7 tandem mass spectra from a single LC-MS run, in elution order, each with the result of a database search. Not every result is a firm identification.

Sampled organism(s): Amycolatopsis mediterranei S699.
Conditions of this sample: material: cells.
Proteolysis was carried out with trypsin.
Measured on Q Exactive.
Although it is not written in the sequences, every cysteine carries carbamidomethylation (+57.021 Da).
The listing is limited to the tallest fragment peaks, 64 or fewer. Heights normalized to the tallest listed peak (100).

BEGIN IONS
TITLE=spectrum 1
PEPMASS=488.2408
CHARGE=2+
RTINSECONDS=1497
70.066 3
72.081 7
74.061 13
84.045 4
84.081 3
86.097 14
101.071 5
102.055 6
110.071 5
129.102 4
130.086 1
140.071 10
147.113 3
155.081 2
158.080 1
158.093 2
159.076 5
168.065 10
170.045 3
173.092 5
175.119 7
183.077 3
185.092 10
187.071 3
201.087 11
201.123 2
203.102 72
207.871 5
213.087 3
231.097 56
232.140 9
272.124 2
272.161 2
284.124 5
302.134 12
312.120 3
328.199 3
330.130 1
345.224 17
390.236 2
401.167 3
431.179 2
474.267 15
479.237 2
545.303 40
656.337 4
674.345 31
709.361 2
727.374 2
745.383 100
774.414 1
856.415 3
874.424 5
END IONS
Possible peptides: {"TEAEAEIGR": "99%"}
Share of listed intensity explained: 83%
Species: Amycolatopsis mediterranei
Precursor neutral mass: 974.467 Da
Explained peaks: 74.061 (a1) | 84.045 (imm E-H2O) | 86.097 (imm L/I) | 102.055 (imm E) | 158.093 (y1-NH3) | 173.092 (int(EA-CO)) | 175.119 (y1) | 183.077 (int(EA-H2O)) | 201.087 (int(EA)) | 203.102 (a2) | 213.087 (b2-H2O) | 231.097 (b2) | 232.140 (y2) | 272.124 (int(AEA)) | 284.124 (b3-H2O) | 302.134 (b3) | 312.120 (int(EAE-H2O)) | 328.199 (y3-NH3) | 330.130 (int(EAE)) | 345.224 (y3) | 401.167 (int(EAEA)) | 431.179 (b4) | 474.267 (y4) | 479.237 (precursor-H2O 2+) | 545.303 (y5) | 656.337 (y6-H2O) | 674.345 (y6) | 727.374 (y7-H2O) | 745.383 (y7) | 856.415 (y8-H2O) | 874.424 (y8)

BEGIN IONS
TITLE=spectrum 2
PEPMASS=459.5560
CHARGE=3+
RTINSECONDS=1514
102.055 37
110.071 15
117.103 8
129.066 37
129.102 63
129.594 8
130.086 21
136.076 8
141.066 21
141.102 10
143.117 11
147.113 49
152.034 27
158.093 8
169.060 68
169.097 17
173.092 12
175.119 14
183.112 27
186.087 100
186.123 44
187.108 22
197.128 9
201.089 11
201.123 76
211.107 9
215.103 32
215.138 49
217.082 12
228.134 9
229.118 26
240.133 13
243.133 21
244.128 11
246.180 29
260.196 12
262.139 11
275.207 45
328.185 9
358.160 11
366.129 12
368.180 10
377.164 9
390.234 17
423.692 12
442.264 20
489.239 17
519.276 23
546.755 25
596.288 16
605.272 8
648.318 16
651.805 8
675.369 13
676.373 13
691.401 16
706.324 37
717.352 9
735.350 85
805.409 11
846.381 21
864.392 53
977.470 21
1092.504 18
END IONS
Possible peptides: {"GQVDLESEEDKK": "99%"}
Share of listed intensity explained: 67%
Species: Amycolatopsis mediterranei
Precursor neutral mass: 1375.646 Da
Explained peaks: 102.055 (imm E) | 129.102 (y1-H2O) | 129.594 (y2-NH3 2+) | 130.086 (y1-NH3) | 147.113 (y1) | 158.093 (a2) | 169.060 (b2-NH3) | 186.087 (b2) | 187.108 (y3-NH3 2+) | 201.123 (int(DL-CO)) | 215.103 (int(VD)) | 215.138 (int(LE-CO)) | 217.082 (int(ES)) | 228.134 (int(QV)) | 229.118 (int(DL)) | 243.133 (int(LE)) | 244.128 (int(DK)) | 275.207 (y2) | 328.185 (int(VDL)) | 358.160 (int(DLE)) | 368.180 (y6 2+) | 390.234 (y3) | 423.692 (y7-H2O 2+) | 489.239 (y8 2+) | 519.276 (y4) | 546.755 (y9 2+) | 596.288 (y10 2+) | 648.318 (y5) | 651.805 (y11-NH3 2+) | 735.350 (y6) | 846.381 (y7-H2O) | 864.392 (y7) | 977.470 (y8) | 1092.504 (y9)

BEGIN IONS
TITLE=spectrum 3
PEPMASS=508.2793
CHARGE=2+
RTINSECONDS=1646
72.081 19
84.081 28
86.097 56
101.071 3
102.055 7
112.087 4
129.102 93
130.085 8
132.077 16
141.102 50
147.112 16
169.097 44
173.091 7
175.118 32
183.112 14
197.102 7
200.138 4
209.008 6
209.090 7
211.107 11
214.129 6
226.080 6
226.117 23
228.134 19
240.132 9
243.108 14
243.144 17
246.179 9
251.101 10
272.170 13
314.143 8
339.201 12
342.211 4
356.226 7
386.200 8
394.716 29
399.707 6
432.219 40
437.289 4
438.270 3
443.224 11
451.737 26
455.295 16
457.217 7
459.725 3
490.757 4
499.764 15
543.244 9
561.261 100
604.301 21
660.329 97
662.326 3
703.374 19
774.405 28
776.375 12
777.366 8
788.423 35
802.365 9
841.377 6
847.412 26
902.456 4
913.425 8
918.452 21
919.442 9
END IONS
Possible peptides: {"LNKVEGAER": "99%"}
Share of listed intensity explained: 51%
Species: Amycolatopsis mediterranei
Precursor neutral mass: 1014.544 Da
Explained peaks: 72.081 (imm V) | 84.081 (imm K-NH3) | 86.097 (imm L/I) | 102.055 (imm E) | 112.087 (imm R-NH3) | 175.118 (y1) | 200.138 (a2) | 211.107 (b2-NH3) | 228.134 (b2) | 243.144 (int(NK)) | 339.201 (b3-NH3) | 342.211 (int(NKV)) | 356.226 (b3) | 386.200 (y7-NH3 2+) | 394.716 (y7 2+) | 432.219 (y4) | 437.289 (b4-H2O) | 438.270 (b4-NH3) | 443.224 (y8-NH3 2+) | 451.737 (y8 2+) | 455.295 (b4) | 499.764 (precursor-NH3 2+) | 561.261 (y5) | 660.329 (y6) | 788.423 (y7)
Likely also present: NQAVTNVDR, 2+, precursor 508.76. Ions: 243.108 (b2) | 314.143 (b3) | 604.301 (y5) | 703.374 (y6) | 774.405 (y7)

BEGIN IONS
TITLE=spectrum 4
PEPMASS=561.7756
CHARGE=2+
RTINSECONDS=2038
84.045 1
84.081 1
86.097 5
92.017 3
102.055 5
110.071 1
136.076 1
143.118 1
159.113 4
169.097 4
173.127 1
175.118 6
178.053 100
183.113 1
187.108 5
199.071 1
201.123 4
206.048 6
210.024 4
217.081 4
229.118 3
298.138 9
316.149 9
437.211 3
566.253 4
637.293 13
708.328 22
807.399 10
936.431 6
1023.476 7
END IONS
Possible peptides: {"VSEVAAEFDR": "99%"}
Share of listed intensity explained: 49%
Species: Amycolatopsis mediterranei
Precursor neutral mass: 1121.537 Da
Explained peaks: 84.045 (imm E-H2O) | 102.055 (imm E) | 159.113 (a2) | 169.097 (b2-H2O) | 175.118 (y1) | 187.108 (b2) | 199.071 (int(SE-H2O)) | 201.123 (int(EV-CO)) | 217.081 (int(SE)) | 229.118 (int(EV)) | 298.138 (b3-H2O) | 316.149 (b3) | 437.211 (y3) | 566.253 (y4) | 637.293 (y5) | 708.328 (y6) | 807.399 (y7) | 936.431 (y8) | 1023.476 (y9)

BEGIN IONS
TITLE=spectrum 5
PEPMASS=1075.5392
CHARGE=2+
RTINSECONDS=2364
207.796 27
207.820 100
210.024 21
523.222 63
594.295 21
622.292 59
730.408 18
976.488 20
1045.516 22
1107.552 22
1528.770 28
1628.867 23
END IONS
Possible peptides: {"AQGHEVGNSLLQADQLDQVK": "60%"}
Precursor neutral mass: 2149.064 Da
Explained peaks: 523.222 (b5) | 594.295 (a6) | 622.292 (b6) | 730.408 (y6) | 1528.770 (y14)

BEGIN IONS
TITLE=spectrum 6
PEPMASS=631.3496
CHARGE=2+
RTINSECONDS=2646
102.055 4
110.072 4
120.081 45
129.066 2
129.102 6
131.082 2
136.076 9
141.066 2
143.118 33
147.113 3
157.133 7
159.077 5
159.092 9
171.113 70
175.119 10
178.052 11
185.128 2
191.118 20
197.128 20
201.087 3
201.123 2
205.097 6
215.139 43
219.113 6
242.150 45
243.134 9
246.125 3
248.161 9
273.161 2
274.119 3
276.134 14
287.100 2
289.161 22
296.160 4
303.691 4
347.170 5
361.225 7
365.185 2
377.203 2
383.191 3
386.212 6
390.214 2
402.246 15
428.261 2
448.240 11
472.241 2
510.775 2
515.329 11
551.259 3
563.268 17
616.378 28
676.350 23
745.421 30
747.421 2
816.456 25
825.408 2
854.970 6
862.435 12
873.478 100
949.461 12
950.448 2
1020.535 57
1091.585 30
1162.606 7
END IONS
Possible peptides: {"VAAFGAETLIGGR": "99%"}
Share of listed intensity explained: 68%
Species: Amycolatopsis mediterranei
Precursor neutral mass: 1260.685 Da
Explained peaks: 102.055 (imm E) | 120.081 (imm F) | 129.066 (int(GA)) | 143.118 (a2) | 171.113 (b2) | 175.119 (y1) | 191.118 (int(AF-CO)) | 197.128 (int(TL-H2O)) | 201.087 (int(AE)) | 205.097 (int(FG)) | 215.139 (int(TL)) | 219.113 (int(AF)) | 242.150 (b3) | 276.134 (int(AFG)) | 289.161 (y3) | 347.170 (int(AAFG)) | 402.246 (y4) | 510.775 (y10 2+) | 515.329 (y5) | 616.378 (y6) | 745.421 (y7) | 816.456 (y8) | 873.478 (y9) | 1091.585 (y11)
Likely also present: EIASWLDAETK, 2+, precursor 631.82. Ions: 147.113 (y1) | 243.134 (b2) | 248.161 (y2) | 377.203 (y3) | 448.240 (y4) | 563.268 (y5) | 676.350 (y6) | 862.435 (y7) | 949.461 (y8)

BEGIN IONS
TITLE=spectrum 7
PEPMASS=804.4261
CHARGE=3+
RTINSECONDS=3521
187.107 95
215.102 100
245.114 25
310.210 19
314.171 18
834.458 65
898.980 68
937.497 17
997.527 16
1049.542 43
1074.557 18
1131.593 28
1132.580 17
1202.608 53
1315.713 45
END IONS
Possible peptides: {"DVVDSVEGPVVLAGHSYGGALITR": "90%"}
Share of listed intensity explained: 88%
Species: Amycolatopsis mediterranei
Precursor neutral mass: 2410.256 Da
Explained peaks: 187.107 (a2) | 215.102 (b2) | 314.171 (b3) | 834.458 (y17 2+) | 898.980 (y18 2+) | 937.497 (y9) | 1049.542 (y21 2+) | 1074.557 (y10) | 1131.593 (y11) | 1202.608 (y12) | 1315.713 (y13)